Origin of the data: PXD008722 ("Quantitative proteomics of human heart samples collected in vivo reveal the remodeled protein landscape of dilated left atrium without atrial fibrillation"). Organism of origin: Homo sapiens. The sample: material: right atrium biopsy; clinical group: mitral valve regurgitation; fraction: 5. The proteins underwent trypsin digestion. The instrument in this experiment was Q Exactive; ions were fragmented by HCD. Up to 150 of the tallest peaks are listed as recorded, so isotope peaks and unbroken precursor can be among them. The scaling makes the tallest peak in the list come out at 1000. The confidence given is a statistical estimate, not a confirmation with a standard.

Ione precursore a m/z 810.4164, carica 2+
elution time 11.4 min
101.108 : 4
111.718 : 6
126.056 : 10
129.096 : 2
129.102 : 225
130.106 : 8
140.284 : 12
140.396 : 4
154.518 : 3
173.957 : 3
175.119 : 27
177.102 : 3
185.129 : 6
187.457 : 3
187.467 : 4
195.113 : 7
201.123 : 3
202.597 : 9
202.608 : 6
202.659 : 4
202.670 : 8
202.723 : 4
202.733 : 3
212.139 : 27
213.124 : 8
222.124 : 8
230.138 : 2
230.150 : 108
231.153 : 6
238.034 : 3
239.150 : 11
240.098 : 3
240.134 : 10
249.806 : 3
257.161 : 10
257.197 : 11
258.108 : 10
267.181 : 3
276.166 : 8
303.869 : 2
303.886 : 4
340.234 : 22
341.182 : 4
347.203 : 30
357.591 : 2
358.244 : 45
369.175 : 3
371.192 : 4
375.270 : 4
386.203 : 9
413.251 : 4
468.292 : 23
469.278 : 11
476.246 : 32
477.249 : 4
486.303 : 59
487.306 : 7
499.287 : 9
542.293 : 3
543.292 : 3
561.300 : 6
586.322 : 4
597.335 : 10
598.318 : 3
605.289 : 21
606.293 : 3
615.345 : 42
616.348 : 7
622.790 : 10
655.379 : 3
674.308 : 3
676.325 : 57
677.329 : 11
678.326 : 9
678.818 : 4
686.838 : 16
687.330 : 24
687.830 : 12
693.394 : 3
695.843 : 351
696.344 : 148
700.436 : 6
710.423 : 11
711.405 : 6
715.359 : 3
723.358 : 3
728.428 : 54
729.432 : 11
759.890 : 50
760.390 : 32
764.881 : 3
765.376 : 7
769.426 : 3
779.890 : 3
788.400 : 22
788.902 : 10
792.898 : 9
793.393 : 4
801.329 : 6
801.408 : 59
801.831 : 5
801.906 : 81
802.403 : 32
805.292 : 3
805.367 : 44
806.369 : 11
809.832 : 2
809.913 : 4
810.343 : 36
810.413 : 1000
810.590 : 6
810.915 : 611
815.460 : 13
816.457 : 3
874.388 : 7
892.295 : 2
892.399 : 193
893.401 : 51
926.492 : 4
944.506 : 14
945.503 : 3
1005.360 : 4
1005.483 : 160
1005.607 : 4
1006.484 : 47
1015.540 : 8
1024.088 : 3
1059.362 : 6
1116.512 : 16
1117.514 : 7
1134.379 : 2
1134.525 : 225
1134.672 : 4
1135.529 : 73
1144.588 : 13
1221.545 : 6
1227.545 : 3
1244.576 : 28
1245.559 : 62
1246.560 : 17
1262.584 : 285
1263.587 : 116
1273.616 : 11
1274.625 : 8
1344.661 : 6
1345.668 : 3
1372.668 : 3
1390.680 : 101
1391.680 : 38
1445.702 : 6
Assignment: TKKQELSEAEQ[Deamidated]ATR (prob. 0.99)
Modifications: deamidation on Q11
Chemical formula: C66H114N20O27
Mass error: +1.2 ppm
Cleavages seen: 13 of 13
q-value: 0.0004
Protein match: Complement C3 (C3, P01024)
Observed mass: 1618.818 Da
Order not fixed by the main ion series: none
Peak assignments: [(810.41, "p^2"), (810.92, "p^2 M+1"), (695.84, "y12^2"), (1262.58, "y11"), (1134.53, "y10"), (892.40, "y8"), (1005.48, "y9"), (696.34, "y12^2 M+1"), (1263.59, "y11 M+1"), (230.15, "b2"), (1390.68, "y12"), (801.91, "p-17^2"), (1135.53, "y10 M+1"), (1245.56, "y11-17"), (486.30, "b4"), (801.41, "p-18^2"), (676.33, "y6"), (728.43, "b6"), (893.40, "y8 M+1"), (759.89, "y13^2"), (1006.48, "y9 M+1"), (358.24, "b3"), (805.37, "y7"), (615.35, "b5"), (1391.68, "y12 M+1"), (802.40, "p-17^2 M+1"), (476.25, "y4"), (760.39, "y13^2 M+1"), (347.20, "y3"), (1244.58, "y11-18"), (212.14, "b2-18"), (175.12, "y1"), (687.33, "y12-17^2"), (468.29, "b4-18"), (340.23, "b3-18"), (605.29, "y5"), (1246.56, "y11-17 M+1"), (686.84, "y12-18^2"), (1116.51, "y10-18"), (944.51, "b8"), (1144.59, "b10"), (815.46, "b7"), (687.83, "y12-17^2 M+1"), (677.33, "y6 M+1"), (257.20, "KK internal"), (710.42, "b6-18"), (469.28, "b4-17"), (729.43, "b6 M+1"), (806.37, "y7 M+1"), (1273.62, "b11"), (258.11, "QE internal"), (622.79, "y11-18^2"), (597.34, "b5-18"), (257.16, "KQ internal"), (386.20, "KQE internal"), (499.29, "KQEL internal"), (276.17, "y2"), (213.12, "b2-17"), (1015.54, "b9"), (1274.63, "b11 M+1"), (616.35, "b5 M+1"), (487.31, "b4 M+1"), (874.39, "y8-18"), (1117.51, "y10-18 M+1"), (711.41, "b6-17"), (1344.66, "b12"), (231.15, "b2 M+1"), (1445.70, "b13"), (700.44, "a6"), (101.11, "immonium K"), (477.25, "y4 M+1"), (371.19, "QEL internal"), (926.49, "b8-18"), (945.50, "b8 M+1"), (1372.67, "y12-18"), (598.32, "b5-17"), (606.29, "y5 M+1"), (201.12, "LS internal"), (816.46, "b7 M+1"), (240.10, "QE-18 internal"), (723.36, "b13^2"), (1345.67, "b12 M+1")]